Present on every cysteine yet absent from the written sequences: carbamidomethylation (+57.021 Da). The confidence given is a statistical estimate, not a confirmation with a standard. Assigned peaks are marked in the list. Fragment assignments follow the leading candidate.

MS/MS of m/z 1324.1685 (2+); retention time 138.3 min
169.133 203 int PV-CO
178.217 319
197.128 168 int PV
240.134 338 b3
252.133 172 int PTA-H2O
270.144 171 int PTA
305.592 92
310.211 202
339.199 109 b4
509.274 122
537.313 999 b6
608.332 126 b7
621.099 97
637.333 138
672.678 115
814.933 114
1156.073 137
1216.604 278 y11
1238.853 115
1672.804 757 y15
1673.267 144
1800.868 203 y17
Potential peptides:
1. AAPVPTAPAAGAPLMDFGNDFVPPAPR 0.90
Mass error: -1.5 ppm
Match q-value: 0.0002
Source protein: Reticulon-4 (RTN4, Q9NQC3)
Position in protein: 65-91
Organism: Homo sapiens
Precursor neutral mass: 2646.322 Da
Order taken from the database: A1-P3, P5-T6, P8-A10, G11-A12, P13-D16, F17-R27

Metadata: Source organism: Homo sapiens. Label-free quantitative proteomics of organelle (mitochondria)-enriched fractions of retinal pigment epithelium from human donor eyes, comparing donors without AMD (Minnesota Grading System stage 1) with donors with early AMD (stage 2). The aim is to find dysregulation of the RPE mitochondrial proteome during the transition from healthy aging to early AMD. The digesting enzyme was trypsin. What were the spectra measured on? Orbitrap Fusion Lumos.